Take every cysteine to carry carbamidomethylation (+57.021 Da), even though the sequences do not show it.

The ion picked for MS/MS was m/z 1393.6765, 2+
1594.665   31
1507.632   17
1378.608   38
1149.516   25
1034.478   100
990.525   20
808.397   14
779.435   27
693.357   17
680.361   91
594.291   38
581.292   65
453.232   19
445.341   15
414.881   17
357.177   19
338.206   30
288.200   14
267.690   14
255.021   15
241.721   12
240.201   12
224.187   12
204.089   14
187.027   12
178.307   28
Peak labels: 594.291 (y5), 693.357 (y6), 808.397 (y7), 1034.478 (y9), 1149.516 (y10), 1378.608 (y12), 1507.632 (y13), 1594.665 (y14), 338.206 (b3), 453.232 (b4), 581.292 (b5), 680.361 (b6), 779.435 (b7), 990.525 (b9-18), 357.177 (int(IDQ))
Best match: (pyro)-QLIDQVVQTALSETQDPEDVSCTVK
Assignment confidence: 99%
Next best: none in contention
Calculated monoisotopic mass: 2785.3328 Da
Matched intensity: 77%
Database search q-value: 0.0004

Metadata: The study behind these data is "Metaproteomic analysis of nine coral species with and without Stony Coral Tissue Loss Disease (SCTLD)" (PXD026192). Experimental condition: organism: Dichocoenia stokesii; material: coral nubbin (tissue with skeleton). Proteolysis: trypsin. MS instrument: Orbitrap Fusion Lumos.